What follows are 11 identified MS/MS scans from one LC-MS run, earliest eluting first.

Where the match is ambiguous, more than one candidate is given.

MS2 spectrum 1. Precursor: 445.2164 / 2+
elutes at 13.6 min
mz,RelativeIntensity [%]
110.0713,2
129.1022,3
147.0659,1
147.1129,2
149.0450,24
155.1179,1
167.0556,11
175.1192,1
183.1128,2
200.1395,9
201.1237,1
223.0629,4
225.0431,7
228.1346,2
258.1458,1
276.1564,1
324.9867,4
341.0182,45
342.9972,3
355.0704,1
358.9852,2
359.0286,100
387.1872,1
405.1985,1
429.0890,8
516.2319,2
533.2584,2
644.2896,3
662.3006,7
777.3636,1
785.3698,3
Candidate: NLEQEEK
ID confidence: 0.90
Calculated mass: 888.4189 Da | Share of listed intensity explained: 13% | Measured neutral mass: 888.418 Da
Annotated peaks: 200.1395: a2 | 662.3006: y5 | 644.2896: y5-H2O | 129.1022: y1-H2O | 533.2584: y4 | 147.1129: y1 | 516.2319: y4-NH3 | 228.1346: b2 | 276.1564: y2 | 387.1872: y3-H2O | 405.1985: y3 | 258.1458: y2-H2O

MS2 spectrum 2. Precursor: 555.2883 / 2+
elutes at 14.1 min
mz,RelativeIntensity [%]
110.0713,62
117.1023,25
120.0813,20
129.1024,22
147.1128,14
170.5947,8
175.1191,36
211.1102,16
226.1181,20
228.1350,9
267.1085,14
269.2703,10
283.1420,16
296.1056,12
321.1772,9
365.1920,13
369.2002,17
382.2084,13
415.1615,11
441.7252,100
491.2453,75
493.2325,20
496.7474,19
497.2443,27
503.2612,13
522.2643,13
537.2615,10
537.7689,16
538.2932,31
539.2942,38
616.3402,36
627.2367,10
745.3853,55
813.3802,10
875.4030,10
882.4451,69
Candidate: VQHELEAQR
ID confidence: 0.99
Calculated mass: 1108.5625 Da | Share of listed intensity explained: 52% | Measured neutral mass: 1108.562 Da
Annotated peaks: 441.7252: y7++ | 882.4451: y7 | 110.0713: imm. H | 745.3853: y6 | 175.1191: y1 | 616.3402: y5 | 497.2443: y8-NH3++ | 496.7474: y8-H2O++ | 211.1102: b2-NH3 | 267.1085: int. HE | 503.2612: y4 | 365.1920: b3 | 228.1350: b2

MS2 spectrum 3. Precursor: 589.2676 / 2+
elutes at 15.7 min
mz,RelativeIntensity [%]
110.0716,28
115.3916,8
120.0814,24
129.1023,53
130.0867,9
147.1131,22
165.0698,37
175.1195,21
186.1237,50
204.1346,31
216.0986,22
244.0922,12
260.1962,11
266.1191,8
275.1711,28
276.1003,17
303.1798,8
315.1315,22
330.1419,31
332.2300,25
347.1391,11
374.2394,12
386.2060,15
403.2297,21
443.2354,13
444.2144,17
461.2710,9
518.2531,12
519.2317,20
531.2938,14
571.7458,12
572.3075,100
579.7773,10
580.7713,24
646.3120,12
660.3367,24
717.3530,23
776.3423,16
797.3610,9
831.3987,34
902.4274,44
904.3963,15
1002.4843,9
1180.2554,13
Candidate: M(ox)QANADQVER
ID confidence: 0.99
Calculated mass: 1176.5193 Da | Share of listed intensity explained: 25% | Measured neutral mass: 1176.521 Da
Annotated peaks: 902.4274: y8 | 831.3987: y7 | 717.3530: y6 | 315.1315: int. ADQ | 175.1195: y1 | 403.2297: y3 | 276.1003: b2 | 386.2060: y3-NH3 | 531.2938: y4 | 646.3120: y5 | 347.1391: b3

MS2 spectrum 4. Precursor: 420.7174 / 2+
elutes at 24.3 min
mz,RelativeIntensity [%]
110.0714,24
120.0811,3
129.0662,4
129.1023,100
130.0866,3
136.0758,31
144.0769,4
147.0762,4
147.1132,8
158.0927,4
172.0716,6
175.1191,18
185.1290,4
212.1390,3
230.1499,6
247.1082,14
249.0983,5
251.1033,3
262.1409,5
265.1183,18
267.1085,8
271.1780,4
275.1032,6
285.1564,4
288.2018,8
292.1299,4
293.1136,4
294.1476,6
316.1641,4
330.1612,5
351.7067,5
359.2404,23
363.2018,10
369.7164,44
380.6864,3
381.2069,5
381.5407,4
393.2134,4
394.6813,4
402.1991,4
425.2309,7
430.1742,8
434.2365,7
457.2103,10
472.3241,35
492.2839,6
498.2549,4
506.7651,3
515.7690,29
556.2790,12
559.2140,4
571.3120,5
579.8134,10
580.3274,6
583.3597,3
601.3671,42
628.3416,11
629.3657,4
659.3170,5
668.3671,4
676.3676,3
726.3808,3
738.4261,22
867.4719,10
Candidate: NGLVYM(ox)K
ID confidence: 0.90
Calculated mass: 839.4211 Da | Share of listed intensity explained: 28% | Measured neutral mass: 839.420 Da
Annotated peaks: 129.1023: y1-H2O | 136.0758: imm. Y | 556.2790: y4 | 457.2103: y3 | 147.1132: y1 | 172.0716: b2 | 492.2839: y4-CH4SO | 294.1476: y2 | 285.1564: b3 | 144.0769: a2 | 726.3808: y6 | 130.0866: y1-NH3
Further peaks fit a co-eluting peptide: TKYEHELALR, 3+, precursor 420.56. Ions: 175.1191: y1 | 230.1499: b2 | 288.2018: y2 | 359.2404: y3 | 393.2134: b3 | 472.3241: y4 | 601.3671: y5 | 659.3170: b5 | 738.4261: y6 | 867.4719: y7

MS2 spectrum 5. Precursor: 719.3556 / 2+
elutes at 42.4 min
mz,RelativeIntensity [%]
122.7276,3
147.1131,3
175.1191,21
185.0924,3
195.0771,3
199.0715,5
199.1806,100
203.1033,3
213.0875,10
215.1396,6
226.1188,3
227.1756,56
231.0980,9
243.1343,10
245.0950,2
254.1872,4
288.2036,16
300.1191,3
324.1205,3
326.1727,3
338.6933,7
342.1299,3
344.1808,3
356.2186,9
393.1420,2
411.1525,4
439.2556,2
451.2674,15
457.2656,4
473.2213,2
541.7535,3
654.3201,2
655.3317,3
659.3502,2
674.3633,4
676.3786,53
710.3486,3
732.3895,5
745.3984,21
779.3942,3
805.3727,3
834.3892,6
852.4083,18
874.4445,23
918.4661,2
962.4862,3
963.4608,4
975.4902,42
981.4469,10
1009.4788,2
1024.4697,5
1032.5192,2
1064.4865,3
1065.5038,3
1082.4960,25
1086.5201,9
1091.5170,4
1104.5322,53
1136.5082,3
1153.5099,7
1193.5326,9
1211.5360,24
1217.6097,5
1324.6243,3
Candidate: LEIQQM(ox)FDELR
ID confidence: 0.90
Calculated mass: 1436.6970 Da | Share of listed intensity explained: 14% | Measured neutral mass: 1436.697 Da
Annotated peaks: 1082.4960: y8 | 175.1191: y1 | 288.2036: y2 | 243.1343: b2 | 356.2186: b3 | 215.1396: a2 | 541.7535: y8++ | 1064.4865: y8-H2O | 710.3486: prec-H2O++ | 1324.6243: y10

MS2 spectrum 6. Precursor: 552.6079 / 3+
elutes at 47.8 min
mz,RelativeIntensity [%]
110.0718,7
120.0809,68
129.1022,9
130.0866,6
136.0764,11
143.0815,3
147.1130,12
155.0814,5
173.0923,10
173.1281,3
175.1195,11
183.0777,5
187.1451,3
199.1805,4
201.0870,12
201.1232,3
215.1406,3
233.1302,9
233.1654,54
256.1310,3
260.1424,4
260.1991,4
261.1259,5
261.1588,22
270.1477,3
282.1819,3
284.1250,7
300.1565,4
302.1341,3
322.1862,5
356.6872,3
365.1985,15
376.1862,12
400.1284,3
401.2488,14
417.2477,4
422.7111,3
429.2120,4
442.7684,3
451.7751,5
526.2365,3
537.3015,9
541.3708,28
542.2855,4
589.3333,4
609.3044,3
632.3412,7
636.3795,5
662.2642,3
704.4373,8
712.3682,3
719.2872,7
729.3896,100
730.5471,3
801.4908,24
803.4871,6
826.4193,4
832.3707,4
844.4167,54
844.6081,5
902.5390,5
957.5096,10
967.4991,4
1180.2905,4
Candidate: M(ox)DHVYGLSTVYLNK
ID confidence: 0.90
Calculated mass: 1654.8025 Da | Share of listed intensity explained: 15% | Measured neutral mass: 1654.802 Da
Annotated peaks: 261.1588: y2 | 147.1130: y1 | 136.0764: imm. Y | 129.1022: y1-H2O | 537.3015: y4 | 719.2872: b6 | 110.0718: imm. H | 130.0866: y1-NH3 | 636.3795: y5 | 832.3707: b7 | 662.2642: b5 | 400.1284: b3
Further peaks fit a co-eluting peptide: EATPYPALIK, 2+, precursor 551.81. Ions: 201.0870: b2 | 260.1991: y2 | 302.1341: b3 | 541.3708: y5 | 704.4373: y6 | 801.4908: y7 | 902.5390: y8

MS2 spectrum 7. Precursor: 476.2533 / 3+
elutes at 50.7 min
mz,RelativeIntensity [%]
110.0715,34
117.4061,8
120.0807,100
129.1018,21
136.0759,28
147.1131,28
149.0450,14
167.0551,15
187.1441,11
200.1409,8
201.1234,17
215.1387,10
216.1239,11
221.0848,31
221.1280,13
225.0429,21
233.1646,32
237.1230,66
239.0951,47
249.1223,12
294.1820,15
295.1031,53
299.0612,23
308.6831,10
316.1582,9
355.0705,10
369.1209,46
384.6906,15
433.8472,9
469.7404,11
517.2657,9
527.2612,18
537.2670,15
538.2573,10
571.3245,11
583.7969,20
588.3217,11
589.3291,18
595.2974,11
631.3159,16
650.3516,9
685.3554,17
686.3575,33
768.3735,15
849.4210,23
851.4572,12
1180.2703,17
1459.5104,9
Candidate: FLLDGLHNEVNR
ID confidence: 0.99
Calculated mass: 1425.7365 Da | Share of listed intensity explained: 28% | Measured neutral mass: 1425.738 Da
Annotated peaks: 120.0807: imm. F | 110.0715: imm. H | 233.1646: a2 | 583.7969: y10++ | 527.2612: y9++ | 631.3159: y5 | 384.6906: y6++ | 768.3735: y6 | 469.7404: y8++ | 517.2657: y4 | 316.1582: y5++

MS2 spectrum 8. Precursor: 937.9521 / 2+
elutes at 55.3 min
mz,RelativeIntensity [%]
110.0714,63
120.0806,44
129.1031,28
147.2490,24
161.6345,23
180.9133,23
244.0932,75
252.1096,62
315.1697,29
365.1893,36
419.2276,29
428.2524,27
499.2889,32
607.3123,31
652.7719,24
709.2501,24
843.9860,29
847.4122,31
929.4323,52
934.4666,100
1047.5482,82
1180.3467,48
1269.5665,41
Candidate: NEINGNWISASSINEAR
ID confidence: 0.90
Calculated mass: 1873.8919 Da | Share of listed intensity explained: 36% | Measured neutral mass: 1873.890 Da
Annotated peaks: 934.4666: y9 | 1047.5482: y10 | 244.0932: b2 | 929.4323: prec-NH3++ | 847.4122: y8

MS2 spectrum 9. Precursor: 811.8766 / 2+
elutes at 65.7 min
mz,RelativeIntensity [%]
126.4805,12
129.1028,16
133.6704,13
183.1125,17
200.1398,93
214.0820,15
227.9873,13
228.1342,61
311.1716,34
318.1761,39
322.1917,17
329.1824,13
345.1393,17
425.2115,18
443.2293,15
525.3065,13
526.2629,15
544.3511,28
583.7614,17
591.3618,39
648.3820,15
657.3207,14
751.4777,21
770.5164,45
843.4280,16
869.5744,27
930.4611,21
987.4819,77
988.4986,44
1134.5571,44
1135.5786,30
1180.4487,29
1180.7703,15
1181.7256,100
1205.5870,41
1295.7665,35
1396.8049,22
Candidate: GSSGEAFGSSVTFSFR
ID confidence: 0.90
Calculated mass: 1621.7372 Da | Share of listed intensity explained: 21% | Measured neutral mass: 1621.739 Da
Annotated peaks: 987.4819: y9 | 1134.5571: y10 | 1205.5870: y11 | 930.4611: y8 | 345.1393: int. SGEA | 843.4280: y7 | 214.0820: b3-H2O
Further peaks fit a co-eluting peptide: NLTNPNTVIILIGNK, 2+, precursor 812.48. Ions: 228.1342: b2 | 318.1761: y3 | 329.1824: b3 | 869.5744: y8 | 1295.7665: y12 | 1396.8049: y13

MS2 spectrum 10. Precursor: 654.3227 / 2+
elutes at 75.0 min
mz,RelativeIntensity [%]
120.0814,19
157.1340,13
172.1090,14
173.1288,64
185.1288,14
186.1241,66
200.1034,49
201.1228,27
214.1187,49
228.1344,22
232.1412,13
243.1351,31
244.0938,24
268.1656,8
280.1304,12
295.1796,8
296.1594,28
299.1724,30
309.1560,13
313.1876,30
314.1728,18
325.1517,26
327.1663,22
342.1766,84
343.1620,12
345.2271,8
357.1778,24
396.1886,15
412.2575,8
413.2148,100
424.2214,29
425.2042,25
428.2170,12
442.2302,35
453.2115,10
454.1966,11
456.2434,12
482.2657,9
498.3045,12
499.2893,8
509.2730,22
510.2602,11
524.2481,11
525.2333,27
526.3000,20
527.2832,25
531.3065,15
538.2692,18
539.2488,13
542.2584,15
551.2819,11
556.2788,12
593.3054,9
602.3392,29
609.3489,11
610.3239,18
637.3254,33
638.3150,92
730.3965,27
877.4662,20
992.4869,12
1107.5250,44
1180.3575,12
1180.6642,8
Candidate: SLDDFQAWLGR
ID confidence: 0.99
Calculated mass: 1306.6306 Da | Share of listed intensity explained: 18% | Measured neutral mass: 1306.631 Da
Annotated peaks: 173.1288: a2 | 1107.5250: y9 | 602.3392: y5 | 730.3965: y6 | 201.1228: b2 | 877.4662: y7 | 120.0814: imm. F | 531.3065: y4 | 232.1412: y2 | 992.4869: y8 | 345.2271: y3

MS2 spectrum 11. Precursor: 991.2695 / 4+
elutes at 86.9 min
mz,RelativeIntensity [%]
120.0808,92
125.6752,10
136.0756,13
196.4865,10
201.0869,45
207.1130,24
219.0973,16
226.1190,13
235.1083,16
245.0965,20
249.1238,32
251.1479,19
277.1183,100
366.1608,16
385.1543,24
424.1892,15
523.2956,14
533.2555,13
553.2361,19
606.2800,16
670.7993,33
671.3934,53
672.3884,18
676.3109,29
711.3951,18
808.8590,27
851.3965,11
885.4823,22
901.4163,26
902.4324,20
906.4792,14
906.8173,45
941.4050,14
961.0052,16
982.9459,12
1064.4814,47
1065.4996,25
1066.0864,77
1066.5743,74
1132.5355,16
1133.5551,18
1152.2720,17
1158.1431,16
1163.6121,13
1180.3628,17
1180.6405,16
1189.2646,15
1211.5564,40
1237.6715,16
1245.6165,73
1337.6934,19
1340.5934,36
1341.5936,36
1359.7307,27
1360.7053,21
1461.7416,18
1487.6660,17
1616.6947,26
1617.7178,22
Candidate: SFFQAATEHLLPM(ox)GTALPLLEAQAATHTLVDPITGQR
ID confidence: 0.90
Calculated mass: 3961.0408 Da | Share of listed intensity explained: 28% | Measured neutral mass: 3961.049 Da
Annotated peaks: 120.0808: imm. F | 1066.0864: y20++ | 1245.6165: b11 | 671.3934: y6 | 207.1130: a2 | 885.4823: y8 | 1337.6934: y12 | 961.0052: y18++ | 1132.5355: b10 | 235.1083: b2 | 1158.1431: y22++ | 906.4792: y26+++ | 851.3965: b16-NH3++

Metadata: The sample originates from Homo sapiens. This study profiled chronic hand eczema patients and ran a placebo-controlled trial of dupilumab over 16 weeks. Shotgun proteomics was done on lesional skin biopsies at baseline and week 16, and on serum from patients and healthy donors. Experimental condition: material: skin. Enzyme: trypsin. The peptide ions were fragmented by HCD; the mass spectrometer was Orbitrap Exploris 480.